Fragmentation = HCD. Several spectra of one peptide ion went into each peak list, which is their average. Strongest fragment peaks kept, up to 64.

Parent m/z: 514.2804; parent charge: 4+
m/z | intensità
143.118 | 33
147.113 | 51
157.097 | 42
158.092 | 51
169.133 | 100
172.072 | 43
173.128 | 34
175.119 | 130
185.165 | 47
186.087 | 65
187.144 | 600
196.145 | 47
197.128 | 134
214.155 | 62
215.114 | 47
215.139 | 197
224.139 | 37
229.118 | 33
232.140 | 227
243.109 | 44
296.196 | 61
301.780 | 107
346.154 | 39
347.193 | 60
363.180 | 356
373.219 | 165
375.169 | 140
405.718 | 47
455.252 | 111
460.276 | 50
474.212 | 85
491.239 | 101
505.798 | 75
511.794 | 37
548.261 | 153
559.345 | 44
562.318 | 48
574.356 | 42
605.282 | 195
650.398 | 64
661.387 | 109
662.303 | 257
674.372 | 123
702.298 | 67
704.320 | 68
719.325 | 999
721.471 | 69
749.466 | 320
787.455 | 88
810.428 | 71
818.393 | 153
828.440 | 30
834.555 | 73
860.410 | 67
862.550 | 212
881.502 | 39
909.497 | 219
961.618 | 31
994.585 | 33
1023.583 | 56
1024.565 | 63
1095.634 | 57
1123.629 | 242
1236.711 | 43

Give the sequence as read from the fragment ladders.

Precursor: m/z 514.2804; charge: 4+; neutral mass: 2053.092 Da.

We read the y series from the C-terminus, starting from water plus a proton (19.018):
y1 175.119: +156.101 = R
y2 232.140: +57.021 = G
y3 363.180: +131.040 = M
y4 491.239: +128.059 = Q
y5 548.261: +57.022 = G
y6 605.282: +57.021 = G
y7 662.303: +57.021 = G
y8 719.325: +57.022 = G
y9 818.393: +99.068 = V
From the last y ion to the whole peptide (MH+): 1235.71 = unidentified residues

b fragments, read from the N-terminus, starting with one proton (1.007):
b2 215.139: +214.132 = maybe L/I + T; order not shown
b? 375.169: +160.030 = maybe C + G; order not shown
b? 828.440: +453.271 = unidentified residues
b? 1024.565: +196.125 = maybe P + V; order not shown
b? 1123.629: +99.064 = V
b? 1236.711: +113.082 = L/I

Together the steps give [214.132 Da][160.030 Da][453.271 Da][196.125 Da]VLVGGGGQMGR, with each open stretch written as its mass. L stands for leucine or isoleucine, which have the same mass.

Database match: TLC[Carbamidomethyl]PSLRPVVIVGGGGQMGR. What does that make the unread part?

214.132 Da is TL, whose residues add up to 214.132.
160.030 Da is C[Carbamidomethyl], whose residues add up to 160.031.
453.271 Da is PSLR, whose residues add up to 453.270.
196.125 Da is PV, whose residues add up to 196.121.
Its calculated mass is 2053.092 Da, and the precursor gives 2053.092.

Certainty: 99%
Fragment assignments: 157.097 -> internal VG, 158.092 -> y1-NH3+, 172.072 -> internal GGG, 175.119 -> y1+, 186.087 -> internal GQ, 187.144 -> a2+, 197.128 -> b2-H2O+, 215.114 -> y2-NH3+, 215.139 -> b2+, 232.140 -> y2+, 243.109 -> internal GGQ, 296.196 -> internal PVV, 346.154 -> y3-NH3+, 363.180 -> y3+, 375.169 -> b3+, 405.718 -> b7-H2O++, 474.212 -> y4-NH3+, 491.239 -> y4+, 548.261 -> y5+, 562.318 -> b10++, 605.282 -> y6+, 650.398 -> internal PSLRPV, 662.303 -> y7+, 702.298 -> y8-NH3+, 719.325 -> y8+, 810.428 -> b7-H2O+, 818.393 -> y9+, 828.440 -> b7+, 1024.565 -> b9+, 1095.634 -> a10+, 1123.629 -> b10+, 1236.711 -> b11+